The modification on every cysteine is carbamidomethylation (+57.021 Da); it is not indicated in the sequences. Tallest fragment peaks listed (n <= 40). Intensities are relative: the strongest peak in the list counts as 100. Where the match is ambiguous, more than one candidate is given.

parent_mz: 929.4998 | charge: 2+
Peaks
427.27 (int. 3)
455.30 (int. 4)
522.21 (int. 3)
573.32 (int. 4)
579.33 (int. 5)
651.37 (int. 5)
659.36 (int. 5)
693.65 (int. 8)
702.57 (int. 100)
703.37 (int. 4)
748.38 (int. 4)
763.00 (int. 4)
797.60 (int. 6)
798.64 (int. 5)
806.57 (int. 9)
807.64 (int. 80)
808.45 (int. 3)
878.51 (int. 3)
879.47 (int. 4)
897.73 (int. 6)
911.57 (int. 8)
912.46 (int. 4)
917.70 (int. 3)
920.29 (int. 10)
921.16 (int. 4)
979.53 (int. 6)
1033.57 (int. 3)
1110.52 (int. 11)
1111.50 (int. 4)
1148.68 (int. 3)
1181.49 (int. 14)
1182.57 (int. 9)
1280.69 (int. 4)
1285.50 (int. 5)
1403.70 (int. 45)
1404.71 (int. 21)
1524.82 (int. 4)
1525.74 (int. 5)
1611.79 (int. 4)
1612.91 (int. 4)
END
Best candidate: MLPIPGTDLQNVYQLR
Conf.: 0.90
Runners-up: none
Theoretical neutral mass: 1856.9819 Da; Precursor error: +1.7 ppm; Bonds covered: 5 of 15; Residues the ladder does not order: M1-L2, P3-I4, P5-T7, L9-V12, Y13-R16
Labelled peaks: 427.27 -> a(4), 455.30 -> b(4), 579.33 -> y(4), 702.57 -> y(12)(2+), 807.64 -> y(14)(2+), 1033.57 -> y(8), 1148.68 -> y(9), 1403.70 -> y(12), 1404.71 -> y(12) M+1

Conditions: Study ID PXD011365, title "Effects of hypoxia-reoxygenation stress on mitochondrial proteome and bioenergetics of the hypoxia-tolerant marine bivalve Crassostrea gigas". Taxonomy: Magallana gigas. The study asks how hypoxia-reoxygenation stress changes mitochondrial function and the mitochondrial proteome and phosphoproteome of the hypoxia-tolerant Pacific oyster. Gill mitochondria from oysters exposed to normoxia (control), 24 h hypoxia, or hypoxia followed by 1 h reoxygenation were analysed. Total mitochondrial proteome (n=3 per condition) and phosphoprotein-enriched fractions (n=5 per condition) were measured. Recorded for this sample: material: gill mitochondria; extract: phosphoprotein-enriched mitochondrial proteins. The proteins were cleaved with trypsin. Low-resolution MS/MS; allow 0.5 m/z on fragment masses.